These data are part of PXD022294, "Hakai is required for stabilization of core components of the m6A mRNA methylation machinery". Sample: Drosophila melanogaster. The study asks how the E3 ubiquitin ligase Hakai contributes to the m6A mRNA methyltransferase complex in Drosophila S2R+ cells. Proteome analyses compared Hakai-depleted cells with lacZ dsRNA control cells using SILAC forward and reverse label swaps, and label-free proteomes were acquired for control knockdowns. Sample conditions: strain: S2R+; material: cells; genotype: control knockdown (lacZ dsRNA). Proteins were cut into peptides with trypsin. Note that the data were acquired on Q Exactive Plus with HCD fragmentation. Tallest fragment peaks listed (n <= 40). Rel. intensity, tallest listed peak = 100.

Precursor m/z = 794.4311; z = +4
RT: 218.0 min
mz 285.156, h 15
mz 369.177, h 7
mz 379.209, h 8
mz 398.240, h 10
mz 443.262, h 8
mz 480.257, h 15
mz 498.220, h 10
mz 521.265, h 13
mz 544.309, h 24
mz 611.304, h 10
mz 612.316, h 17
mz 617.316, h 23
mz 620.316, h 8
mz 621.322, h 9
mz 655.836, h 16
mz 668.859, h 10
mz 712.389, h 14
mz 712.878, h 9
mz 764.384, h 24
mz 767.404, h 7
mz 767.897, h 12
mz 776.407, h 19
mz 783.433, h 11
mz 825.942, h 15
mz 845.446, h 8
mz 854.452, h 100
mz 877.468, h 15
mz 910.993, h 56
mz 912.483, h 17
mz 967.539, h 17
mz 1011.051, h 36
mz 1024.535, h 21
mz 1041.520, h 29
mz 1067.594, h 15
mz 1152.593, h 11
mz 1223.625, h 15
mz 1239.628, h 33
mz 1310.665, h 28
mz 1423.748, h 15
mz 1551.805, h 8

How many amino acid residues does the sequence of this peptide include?
Number of residues: 29.

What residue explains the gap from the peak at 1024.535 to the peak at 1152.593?
Here the gap is 128.058, a match for glutamine (Q) with its residue mass of 128.059.

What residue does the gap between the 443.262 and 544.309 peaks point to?
Taking the difference yields 101.047, in agreement with threonine (T), residue mass 101.048.

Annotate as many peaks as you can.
{"y3": 379.209, "y4": 480.257, "y5": 617.316, "y6": 764.384, "y7": 877.468, "y8": 1024.535, "y9": 1152.593, "y10": 1239.628, "y10²⁺": 620.316, "y11": 1310.665, "y11²⁺": 655.836, "y12": 1423.748, "y13": 1551.805, "y13²⁺": 776.407, "y14²⁺": 825.942, "y15²⁺": 854.452, "y16²⁺": 910.993, "y17²⁺": 967.539, "y18²⁺": 1011.051, "y19²⁺": 1067.594, "y23³⁺": 845.446, "b4": 443.262, "b5": 544.309, "b8": 783.433, "b9": 912.483, "b10": 1041.520, "b10²⁺": 521.265, "b12²⁺": 621.322, "y13-H2O²⁺": 767.404, "y13-NH3²⁺": 767.897, "b12-H2O": 1223.625, "b12-H2O²⁺": 612.316, "b13-H2O²⁺": 668.859, "internal GVQ": 285.156, "internal PAAE": 369.177, "internal LGVQ": 398.240, "internal PAAEE": 498.220, "internal PAAEEL": 611.304}

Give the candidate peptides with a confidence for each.
SNKITPAAEELSLLGVQLASQFLFHTGFR (prob. 99%)

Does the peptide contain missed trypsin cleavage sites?
1 skipped, after K3.